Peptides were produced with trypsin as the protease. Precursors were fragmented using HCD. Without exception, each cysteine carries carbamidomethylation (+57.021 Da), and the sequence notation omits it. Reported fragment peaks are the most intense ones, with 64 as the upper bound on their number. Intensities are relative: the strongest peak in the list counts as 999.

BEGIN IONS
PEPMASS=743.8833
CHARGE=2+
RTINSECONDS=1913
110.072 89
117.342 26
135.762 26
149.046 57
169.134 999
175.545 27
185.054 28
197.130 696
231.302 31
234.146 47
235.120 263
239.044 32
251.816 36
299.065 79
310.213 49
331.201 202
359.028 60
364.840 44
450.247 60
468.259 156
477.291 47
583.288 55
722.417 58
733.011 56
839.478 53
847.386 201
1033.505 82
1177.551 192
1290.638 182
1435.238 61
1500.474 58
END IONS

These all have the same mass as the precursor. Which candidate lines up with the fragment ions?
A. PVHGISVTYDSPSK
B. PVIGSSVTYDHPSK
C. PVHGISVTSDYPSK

Choice B, PVIGSSVTYDHPSK.

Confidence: 99%
Matched peaks: y2 at 234.146 | y3 at 331.201 | y4 at 468.259 | y5 at 583.288 | y7 at 847.386 | y9 at 1033.505 | y11 at 1177.551 | y12 at 1290.638 | b2 at 197.130 | b3 at 310.213 | y4-H2O at 450.247 | a2 at 169.134 | int HP at 235.120 | imm H at 110.072